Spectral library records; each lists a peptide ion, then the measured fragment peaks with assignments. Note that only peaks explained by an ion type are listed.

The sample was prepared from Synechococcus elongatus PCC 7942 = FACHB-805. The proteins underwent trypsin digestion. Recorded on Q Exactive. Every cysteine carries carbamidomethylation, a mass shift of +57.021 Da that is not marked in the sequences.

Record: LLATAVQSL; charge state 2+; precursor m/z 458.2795
101.071	55	immonium Q
132.102	100	y1
199.180	91	a2
201.123	22	y2-H2O
219.134	79	y2
226.119	52	internal ATA-H2O
227.175	40	b2
244.129	18	internal ATA
268.165	23	internal LAT-H2O
272.160	9	internal TAV
286.176	10	internal LAT
298.212	13	b3
299.170	8	internal AVQ
329.182	41	y3-H2O
343.198	14	internal ATAV
357.213	17	internal LATA
381.250	16	b4-H2O
452.286	17	b5-H2O
470.297	19	b5
551.353	7	b6-H2O
Confidence in the match: very strong, 99%